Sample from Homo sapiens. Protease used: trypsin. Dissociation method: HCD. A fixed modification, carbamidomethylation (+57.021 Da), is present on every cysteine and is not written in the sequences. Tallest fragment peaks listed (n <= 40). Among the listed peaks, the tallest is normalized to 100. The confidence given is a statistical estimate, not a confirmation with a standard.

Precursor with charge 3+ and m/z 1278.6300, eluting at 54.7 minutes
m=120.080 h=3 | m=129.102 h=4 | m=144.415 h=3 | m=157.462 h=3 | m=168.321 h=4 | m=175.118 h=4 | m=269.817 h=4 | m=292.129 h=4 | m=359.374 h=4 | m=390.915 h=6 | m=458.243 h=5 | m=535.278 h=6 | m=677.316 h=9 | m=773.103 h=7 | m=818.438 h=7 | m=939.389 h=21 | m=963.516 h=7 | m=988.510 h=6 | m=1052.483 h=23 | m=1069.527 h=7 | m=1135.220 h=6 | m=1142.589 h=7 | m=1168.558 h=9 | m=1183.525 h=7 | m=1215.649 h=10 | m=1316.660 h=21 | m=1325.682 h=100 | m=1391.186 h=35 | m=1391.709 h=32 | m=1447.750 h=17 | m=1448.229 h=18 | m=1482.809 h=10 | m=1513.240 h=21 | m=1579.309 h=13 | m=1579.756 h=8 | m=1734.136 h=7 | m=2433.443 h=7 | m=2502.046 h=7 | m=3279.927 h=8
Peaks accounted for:
175.12,y1+ +R
1215.65,y11+
1482.81,y14+ +PVA
1325.68,y24++
1391.19,y25++ +M
1447.75,y26++ +L
1513.24,y27++ +M
677.32,b6+
939.39,b8+ +MM
1052.48,b9+ +L
1183.53,b10+ +M
1316.66,y24-H2O++
Rank 1: SPSEYLMMLMPPSQEEEKDKPVAPSNVLSMAQLR at M+1 [0.60]
Precursor neutral mass: 3832.868 Da (M+1 peak)